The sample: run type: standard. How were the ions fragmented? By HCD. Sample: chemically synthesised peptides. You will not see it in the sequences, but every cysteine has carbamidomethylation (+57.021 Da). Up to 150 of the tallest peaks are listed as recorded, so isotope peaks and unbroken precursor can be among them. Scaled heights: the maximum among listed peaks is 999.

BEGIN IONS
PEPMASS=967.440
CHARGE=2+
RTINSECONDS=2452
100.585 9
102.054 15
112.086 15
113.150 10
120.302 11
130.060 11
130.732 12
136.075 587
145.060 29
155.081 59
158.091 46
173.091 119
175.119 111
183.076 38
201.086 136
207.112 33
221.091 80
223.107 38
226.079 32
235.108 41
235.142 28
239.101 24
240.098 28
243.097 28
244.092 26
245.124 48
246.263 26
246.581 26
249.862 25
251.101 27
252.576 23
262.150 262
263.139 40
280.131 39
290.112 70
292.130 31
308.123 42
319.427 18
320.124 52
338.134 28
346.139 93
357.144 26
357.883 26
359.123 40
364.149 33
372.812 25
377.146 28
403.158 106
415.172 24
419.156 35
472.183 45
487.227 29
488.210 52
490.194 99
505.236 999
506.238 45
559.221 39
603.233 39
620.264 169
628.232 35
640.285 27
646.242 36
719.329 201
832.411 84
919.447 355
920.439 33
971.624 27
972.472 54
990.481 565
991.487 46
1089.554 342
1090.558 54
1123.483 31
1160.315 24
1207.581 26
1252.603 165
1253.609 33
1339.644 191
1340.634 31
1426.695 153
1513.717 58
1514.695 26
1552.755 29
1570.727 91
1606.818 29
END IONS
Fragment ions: 102.054 a1+, 112.086 immonium R-NH3, 136.075 immonium Y, 145.060 int(GS), 158.091 y1-NH3+, 173.091 a2+, 175.119 y1+, 183.076 b2-H2O+, 201.086 b2+, 207.112 int(AY-CO), 221.091 int(YG), 223.107 int(SY-CO), 235.108 int(AY), 235.142 int(YV-CO), 244.092 int(GGE), 245.124 y2-NH3+, 251.101 int(SY), 262.150 y2+, 263.139 int(YV), 290.112 int(YGS-H2O), 292.130 int(AYG), 308.123 int(YGS), 320.124 int(SSY-H2O), 338.134 int(SSY), 346.139 b3-H2O+, 364.149 b3+, 403.158 b4-H2O+, 487.227 y5-H2O+, 488.210 y5-NH3+, 490.194 b5-H2O+, 505.236 y5+, 506.238 y5+ isotope, 603.233 y6-NH3+, 620.264 y6+, 719.329 y7+, 832.411 y8+, 919.447 y9+, 972.472 y10-H2O+, 990.481 y10+, 991.487 y10+ isotope, 1089.554 y11+, 1090.558 y11+ isotope, 1252.603 y12+, 1253.609 y12+ isotope, 1339.644 y13+, 1513.717 y15+, 1570.727 y16+
Peptide candidates: {"EAYGSSSYVASIVDGGESR": "almost certain, 99%"}
Elemental formula: C81H124N22O33
Calculated mass: 1932.8701 Da
Matched intensity: 83%
Bonds covered: 14 of 18
Order not fixed by the main ion series: E1-A2, G15-E17